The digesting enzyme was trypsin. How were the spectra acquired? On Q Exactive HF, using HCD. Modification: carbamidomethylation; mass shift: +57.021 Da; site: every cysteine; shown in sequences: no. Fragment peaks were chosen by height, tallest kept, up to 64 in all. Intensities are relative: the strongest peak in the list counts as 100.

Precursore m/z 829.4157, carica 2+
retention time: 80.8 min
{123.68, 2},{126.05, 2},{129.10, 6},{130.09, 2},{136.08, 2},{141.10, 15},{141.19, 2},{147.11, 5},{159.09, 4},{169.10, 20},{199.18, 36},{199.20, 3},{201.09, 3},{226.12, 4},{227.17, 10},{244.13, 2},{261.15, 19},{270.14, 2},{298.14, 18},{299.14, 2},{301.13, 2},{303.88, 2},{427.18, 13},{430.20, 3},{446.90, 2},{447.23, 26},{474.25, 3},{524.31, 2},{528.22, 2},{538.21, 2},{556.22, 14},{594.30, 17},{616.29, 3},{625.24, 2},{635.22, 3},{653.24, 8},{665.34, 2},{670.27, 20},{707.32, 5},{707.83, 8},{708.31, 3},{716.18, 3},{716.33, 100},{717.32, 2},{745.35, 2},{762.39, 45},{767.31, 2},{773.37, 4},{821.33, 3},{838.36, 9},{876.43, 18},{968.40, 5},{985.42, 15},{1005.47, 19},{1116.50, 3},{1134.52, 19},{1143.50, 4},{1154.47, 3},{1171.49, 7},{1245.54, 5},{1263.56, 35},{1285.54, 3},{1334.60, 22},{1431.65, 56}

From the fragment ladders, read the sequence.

Precursor at m/z 829.4157 and 2+, hence neutral mass 1656.817 Da.

y ladder, read from the C-terminal end, beginning with water plus a proton (19.018):
y1 147.11: +128.09 = K
y2 261.15: +114.04 = N
y3 447.23: +186.08 = W
y4 594.30: +147.07 = F
y5 665.34: +71.04 = A
y6 762.39: +97.05 = P
y7 876.43: +114.04 = N
y8 1005.47: +129.04 = E
y9 1134.52: +129.05 = E
y10 1263.56: +129.04 = E
y11 1334.60: +71.04 = A
y12 1431.65: +97.05 = P
Final y -> MH+: 226.17 = tentatively L/I + L/I

b-ion series, N-terminus onward, starting at 1.007 (a proton):
b2 227.17: +226.16 = tentatively L/I + L/I
b? 524.31: +297.14 = a stretch that the mass alone does not identify

From these steps alone: [gap 226.16]PAEEENPAFWNK.

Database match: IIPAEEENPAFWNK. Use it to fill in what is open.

226.16 = II (calculated 226.168)
The whole peptide comes to 1656.815 Da, against 1656.817 measured.

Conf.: 99%
Annotated peaks: y1-H2O (129.10) | y1-NH3 (130.09) | int. PA-CO (141.10) | y1 (147.11) | imm. W (159.09) | int. PA (169.10) | a2 (199.18) | int. AE (201.09) | b2 (227.17) | y2-NH3 (244.13) | y2 (261.15) | int. PAE (298.14) | int. WN (301.13) | int. PAEE (427.18) | y3-NH3 (430.20) | y3 (447.23) | b5 (524.31) | int. PAEEE (556.22) | y4 (594.30) | int. PAFWN (616.29) | y5 (665.34) | int. PAEEEN (670.27) | y12-H2O(2+) (707.32) | y12-H2O(2+) 13C (707.83) | y12(2+) (716.33) | y6 (762.39) | y7 (876.43) | y8 (1005.47) | y9-H2O (1116.50) | y9 (1134.52) | y10-H2O (1245.54) | y10 (1263.56) | y11 (1334.60) | y12 (1431.65)